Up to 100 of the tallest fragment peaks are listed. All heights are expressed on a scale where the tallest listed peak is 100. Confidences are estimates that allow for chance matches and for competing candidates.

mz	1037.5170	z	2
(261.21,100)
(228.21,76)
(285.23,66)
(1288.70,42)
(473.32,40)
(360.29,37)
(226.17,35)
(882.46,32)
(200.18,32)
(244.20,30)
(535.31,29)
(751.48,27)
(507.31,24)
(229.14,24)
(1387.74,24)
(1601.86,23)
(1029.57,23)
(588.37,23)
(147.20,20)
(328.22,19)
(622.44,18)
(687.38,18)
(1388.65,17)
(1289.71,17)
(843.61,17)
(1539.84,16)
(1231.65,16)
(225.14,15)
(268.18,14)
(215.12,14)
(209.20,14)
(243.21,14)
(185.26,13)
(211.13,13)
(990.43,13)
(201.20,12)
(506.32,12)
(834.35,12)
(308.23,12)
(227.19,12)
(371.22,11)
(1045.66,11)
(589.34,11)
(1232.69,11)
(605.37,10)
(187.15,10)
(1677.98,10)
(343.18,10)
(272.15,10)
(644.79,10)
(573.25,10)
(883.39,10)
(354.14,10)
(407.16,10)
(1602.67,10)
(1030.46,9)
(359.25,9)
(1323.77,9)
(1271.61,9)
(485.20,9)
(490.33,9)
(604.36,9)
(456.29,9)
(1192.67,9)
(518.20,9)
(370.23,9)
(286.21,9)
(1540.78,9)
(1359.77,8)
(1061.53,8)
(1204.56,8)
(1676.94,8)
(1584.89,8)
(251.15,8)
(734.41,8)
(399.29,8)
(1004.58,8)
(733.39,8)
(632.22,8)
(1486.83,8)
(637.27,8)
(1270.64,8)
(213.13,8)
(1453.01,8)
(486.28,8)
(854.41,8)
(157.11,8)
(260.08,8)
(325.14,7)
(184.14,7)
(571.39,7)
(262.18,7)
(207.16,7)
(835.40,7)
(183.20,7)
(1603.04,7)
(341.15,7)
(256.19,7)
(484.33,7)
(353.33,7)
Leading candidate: NLGIHSEMFSDGVVDLVNK (confident, 99%)
Mods: none
Molecular formula: C90H144N24O30S
Calculated monoisotopic mass: 2073.0201 Da
Error: -0.3 ppm
Intensity explained: 65%
Bonds covered: 16 of 18
Protein match: Uncharacterized protein LOC409180 isoform X1 (LOC409180, A0A7M7IMH5)
Organism: Apis mellifera
Neutral mass: 2073.019 Da
Peak assignments: 261.21: y2, 228.21: b2, 285.23: b3, 1288.70: b12, 473.32: y4, 360.29: y3, 882.46: b8, 200.18: a2, 244.20: y2-NH3, 535.31: b5, 751.48: b7, 507.31: a5, 1387.74: b13, 1601.86: b15, 1029.57: b9, 588.37: y5, 147.20: y1, 622.44: b6, 687.38: y6, 1388.65: b13 isotope, 1289.71: b12 isotope, 843.61: y8, 1539.84: y14, 1231.65: b11, 268.18: b3-NH3, 243.21: y2-H2O, 211.13: b2-NH3, 1045.66: y10, 589.34: y5 isotope, 1232.69: b11 isotope, 605.37: b6-NH3, 1677.98: y15 isotope, 883.39: b8 isotope, 1602.67: b15 isotope, 1030.46: b9 isotope, 1323.77: y12, 1271.61: b12-NH3, 604.36: b6-H2O, 1192.67: y11, 370.23: a4, 1540.78: y14 isotope, 1676.94: y15, 734.41: b7-NH3, 733.39: b7-H2O, 1486.83: b14, 1270.64: b12-H2O, 854.41: a8, 571.39: y5-NH3

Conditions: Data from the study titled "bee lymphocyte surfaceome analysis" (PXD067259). Sample source (organism): Apis mellifera. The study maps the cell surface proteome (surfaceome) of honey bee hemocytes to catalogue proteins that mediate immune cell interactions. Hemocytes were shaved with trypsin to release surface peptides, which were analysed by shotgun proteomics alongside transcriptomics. Recorded for this sample: material: hemocytes; extract: cell-surface tryptic shaving peptides. Cleaved with trypsin. MS instrument: Orbitrap Exploris 240 | fragmentation: HCD. Low-resolution MS/MS; allow 0.5 m/z on fragment masses.